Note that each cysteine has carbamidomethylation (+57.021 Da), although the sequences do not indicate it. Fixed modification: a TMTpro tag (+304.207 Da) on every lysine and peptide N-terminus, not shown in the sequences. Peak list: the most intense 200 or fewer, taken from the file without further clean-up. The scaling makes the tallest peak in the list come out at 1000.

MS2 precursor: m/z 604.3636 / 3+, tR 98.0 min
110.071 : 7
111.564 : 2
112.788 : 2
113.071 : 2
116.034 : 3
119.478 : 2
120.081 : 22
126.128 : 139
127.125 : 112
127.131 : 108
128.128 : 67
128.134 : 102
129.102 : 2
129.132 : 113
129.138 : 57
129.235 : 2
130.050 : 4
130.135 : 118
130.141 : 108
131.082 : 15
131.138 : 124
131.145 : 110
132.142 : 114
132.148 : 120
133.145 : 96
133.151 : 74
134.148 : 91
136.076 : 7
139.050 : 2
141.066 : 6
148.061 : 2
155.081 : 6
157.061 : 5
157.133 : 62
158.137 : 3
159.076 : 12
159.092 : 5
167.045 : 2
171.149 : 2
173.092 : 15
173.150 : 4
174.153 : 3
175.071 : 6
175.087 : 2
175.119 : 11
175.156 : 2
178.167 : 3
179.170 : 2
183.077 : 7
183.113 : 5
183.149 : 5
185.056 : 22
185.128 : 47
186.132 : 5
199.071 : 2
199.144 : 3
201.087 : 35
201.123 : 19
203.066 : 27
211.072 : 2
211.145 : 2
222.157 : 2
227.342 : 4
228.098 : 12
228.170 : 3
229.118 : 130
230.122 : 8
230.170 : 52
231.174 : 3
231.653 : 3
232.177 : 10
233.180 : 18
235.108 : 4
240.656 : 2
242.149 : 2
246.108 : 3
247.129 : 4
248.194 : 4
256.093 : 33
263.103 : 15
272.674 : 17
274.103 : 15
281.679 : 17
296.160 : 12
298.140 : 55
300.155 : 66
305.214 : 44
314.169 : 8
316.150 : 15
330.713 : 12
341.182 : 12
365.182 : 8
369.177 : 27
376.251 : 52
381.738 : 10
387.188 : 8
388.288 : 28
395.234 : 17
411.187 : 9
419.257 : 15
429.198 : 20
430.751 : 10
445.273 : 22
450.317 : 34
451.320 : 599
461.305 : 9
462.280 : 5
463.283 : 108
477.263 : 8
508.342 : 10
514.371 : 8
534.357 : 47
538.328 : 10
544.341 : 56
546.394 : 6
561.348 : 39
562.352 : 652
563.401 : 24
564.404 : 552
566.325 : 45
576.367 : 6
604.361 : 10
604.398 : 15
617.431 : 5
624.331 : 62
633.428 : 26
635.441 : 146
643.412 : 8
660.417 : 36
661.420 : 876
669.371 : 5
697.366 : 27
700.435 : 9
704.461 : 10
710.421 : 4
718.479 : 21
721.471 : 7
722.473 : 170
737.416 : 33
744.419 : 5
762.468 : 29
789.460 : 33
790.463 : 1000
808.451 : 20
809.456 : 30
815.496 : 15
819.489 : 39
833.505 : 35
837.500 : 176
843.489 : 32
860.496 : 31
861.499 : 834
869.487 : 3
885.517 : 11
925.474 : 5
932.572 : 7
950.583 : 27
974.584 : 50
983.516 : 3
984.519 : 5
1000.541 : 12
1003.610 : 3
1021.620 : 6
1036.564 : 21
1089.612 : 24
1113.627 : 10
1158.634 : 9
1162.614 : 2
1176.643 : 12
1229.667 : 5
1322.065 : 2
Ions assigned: 126.128 is tag reporter, 127.125 is tag reporter, 127.131 is tag reporter, 128.128 is tag reporter, 128.134 is tag reporter, 129.132 is tag reporter, 129.138 is tag reporter, 130.135 is tag reporter, 130.141 is tag reporter, 131.082 is internal SA-CO, 131.138 is tag reporter, 131.145 is tag reporter, 132.142 is tag reporter, 132.148 is tag reporter, 133.145 is tag reporter, 133.151 is tag reporter, 134.148 is tag reporter, 141.066 is internal SA-H2O, 157.133 is internal AL-CO, 158.137 is internal AL-CO 13C, 159.076 is internal SA, 171.149 is internal VV-CO, 173.092 is internal EA-CO, 175.071 is internal DS-CO, 183.077 is internal EA-H2O, 185.056 is internal DS-H2O, 185.128 is internal AL, 186.132 is internal AL 13C, 199.144 is internal VV, 201.087 is internal EA, 201.123 is internal VE-CO, 203.066 is internal DS, 229.118 is internal VE, 230.122 is internal VE 13C, 256.093 is internal DSA-H2O, 274.103 is internal DSA, 296.160 is internal EAL-H2O, 298.140 is internal LDS-H2O, 300.155 is internal VEA, 305.214 is tag ion, 314.169 is internal EAL, 316.150 is internal LDS, 376.251 is b(1), 387.188 is internal ALDS, 419.257 is y(5)++, 429.198 is internal EALD, 445.273 is b(2)-H2O, 451.320 is y(1), 463.283 is b(2), 534.357 is a(3), 544.341 is b(3)-H2O, 546.394 is y(2)-H2O, 562.352 is b(3), 564.404 is y(2), 604.361 is parent+++, 617.431 is y(3)-H2O, 633.428 is a(4), 635.441 is y(3), 643.412 is b(4)-H2O, 661.420 is b(4), 704.461 is y(4)-H2O, 722.473 is y(4), 762.468 is a(5), 790.463 is b(5), 819.489 is y(5)-H2O, 833.505 is a(6), 837.500 is y(5), 843.489 is b(6)-H2O, 861.499 is b(6), 932.572 is y(6)-H2O, 950.583 is y(6), 974.584 is b(7), 1003.610 is y(7)-H2O, 1021.620 is y(7), 1089.612 is b(8), 1158.634 is b(9)-H2O, 1176.643 is b(9), 1229.667 is b(10)-H2O
What it could be: {"ASVVEALDSALK": 0.99}
Mods: only the fixed ones
Precursor mass error: -0.4 ppm
Explained intensity: 88%
Bond coverage: 11 of 11
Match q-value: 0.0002
Organism: Rattus norvegicus
Observed mass: 1810.069 Da
Apparently also in the isolation window: NFMLDANGELLIR, charge 3, m/z 604.00; its peaks: 175.119 is y(1), 514.371 is y(4), 566.325 is b(2), 697.366 is b(3), 700.435 is y(6), 885.517 is y(8), 925.474 is b(5), 1000.541 is y(9), 1113.627 is y(10)

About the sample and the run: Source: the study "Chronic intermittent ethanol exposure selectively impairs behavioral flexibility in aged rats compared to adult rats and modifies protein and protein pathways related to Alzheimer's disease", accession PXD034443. Sample species: Rattus norvegicus. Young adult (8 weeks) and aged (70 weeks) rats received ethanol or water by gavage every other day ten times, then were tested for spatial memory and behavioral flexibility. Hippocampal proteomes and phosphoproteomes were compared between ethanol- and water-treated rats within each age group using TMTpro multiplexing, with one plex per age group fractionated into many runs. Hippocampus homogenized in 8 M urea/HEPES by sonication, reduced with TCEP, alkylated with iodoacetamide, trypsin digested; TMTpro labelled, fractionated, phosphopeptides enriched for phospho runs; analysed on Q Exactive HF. The sample: material: hippocampus; time: young adult (8 weeks old at start); tmt mix: ethanol gavage and water gavage rats; fraction: 6. Proteins were cut into peptides with trypsin. Spectra were acquired on Q Exactive HF.